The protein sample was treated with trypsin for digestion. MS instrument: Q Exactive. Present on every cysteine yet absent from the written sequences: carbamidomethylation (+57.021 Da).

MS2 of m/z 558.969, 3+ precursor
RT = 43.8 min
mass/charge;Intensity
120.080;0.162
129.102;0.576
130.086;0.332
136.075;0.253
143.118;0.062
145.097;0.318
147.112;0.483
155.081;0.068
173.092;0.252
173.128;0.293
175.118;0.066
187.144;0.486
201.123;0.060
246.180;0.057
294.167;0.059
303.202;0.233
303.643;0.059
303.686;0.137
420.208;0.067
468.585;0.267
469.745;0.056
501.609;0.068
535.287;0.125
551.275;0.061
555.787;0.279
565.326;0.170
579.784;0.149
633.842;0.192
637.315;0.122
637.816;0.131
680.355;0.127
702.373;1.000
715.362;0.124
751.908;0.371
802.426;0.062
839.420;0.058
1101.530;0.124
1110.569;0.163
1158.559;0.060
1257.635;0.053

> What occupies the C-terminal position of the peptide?
Lysine, K.

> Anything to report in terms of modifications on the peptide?
No, none.

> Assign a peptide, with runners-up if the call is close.
ATVHRPGYLDYVGVK (prob. 95%)

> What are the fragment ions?
129.102 (y1-H2O) | 130.086 (y1-NH3) | 136.075 (Imm-Y) | 145.097 (a2) | 147.112 (y1) | 155.081 (b2-H2O) | 173.092 (b2) | 173.128 (internal TV-CO) | 201.123 (internal TV) | 246.180 (y2) | 294.167 (internal HR) | 303.202 (y3) | 468.585 (y12³⁺) | 501.609 (y13³⁺) | 535.287 (y14³⁺) | 555.787 (b10²⁺) | 633.842 (y11²⁺) | 637.315 (b11²⁺) | 637.816 (b11²⁺ iso1) | 680.355 (y6) | 702.373 (y12²⁺) | 715.362 (b13²⁺) | 751.908 (y13²⁺) | 802.426 (y14²⁺) | 1110.569 (b10)